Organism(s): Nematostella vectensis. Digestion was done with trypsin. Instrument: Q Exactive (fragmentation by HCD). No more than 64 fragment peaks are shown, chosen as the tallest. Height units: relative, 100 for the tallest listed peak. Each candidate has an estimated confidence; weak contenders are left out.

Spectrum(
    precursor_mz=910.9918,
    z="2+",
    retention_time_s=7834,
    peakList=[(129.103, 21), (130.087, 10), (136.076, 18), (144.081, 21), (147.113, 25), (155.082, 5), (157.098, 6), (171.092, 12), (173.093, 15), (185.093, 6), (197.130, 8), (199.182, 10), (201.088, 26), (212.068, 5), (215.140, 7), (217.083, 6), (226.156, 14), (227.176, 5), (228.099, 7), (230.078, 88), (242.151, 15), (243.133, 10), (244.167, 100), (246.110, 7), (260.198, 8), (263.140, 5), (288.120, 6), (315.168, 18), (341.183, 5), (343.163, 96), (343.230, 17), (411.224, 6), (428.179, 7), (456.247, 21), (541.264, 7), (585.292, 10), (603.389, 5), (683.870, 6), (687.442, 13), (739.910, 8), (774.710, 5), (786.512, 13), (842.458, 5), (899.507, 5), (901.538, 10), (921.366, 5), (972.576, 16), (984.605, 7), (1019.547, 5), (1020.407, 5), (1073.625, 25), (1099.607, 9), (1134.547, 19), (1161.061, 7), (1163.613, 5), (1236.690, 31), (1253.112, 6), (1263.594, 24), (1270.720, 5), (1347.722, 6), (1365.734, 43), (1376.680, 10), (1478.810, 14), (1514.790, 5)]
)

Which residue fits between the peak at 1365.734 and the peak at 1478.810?
The peaks are 113.076 apart, matching leucine or isoleucine (L/I) with residue mass 113.084.

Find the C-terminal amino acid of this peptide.
K, lysine.

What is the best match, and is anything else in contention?
DNLIEYTADVGKELLK [99%]

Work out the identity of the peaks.
129.103 y1-18, 130.087 y1-17, 136.076 imm(Y), 147.113 y1, 155.082 int. TA-18, 157.098 int. VG, 173.093 int. TA, 199.182 int. LI-28, 212.068 b2-18, 215.140 int. IE-28, 227.176 int. LI, 230.078 b2, 243.133 int. IE, 260.198 y2, 288.120 int. TAD, 315.168 a3, 343.163 b3, 456.247 b4, 585.292 b5, 687.442 y6, 739.910 y13^2, 786.512 y7, 901.538 y8, 972.576 y9, 1073.625 y10, 1134.547 b10, 1236.690 y11, 1347.722 y12-18, 1365.734 y12, 1478.810 y13

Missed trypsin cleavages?
n = 1; after K12.

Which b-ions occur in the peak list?
b2, b3, b4, b5 and b10.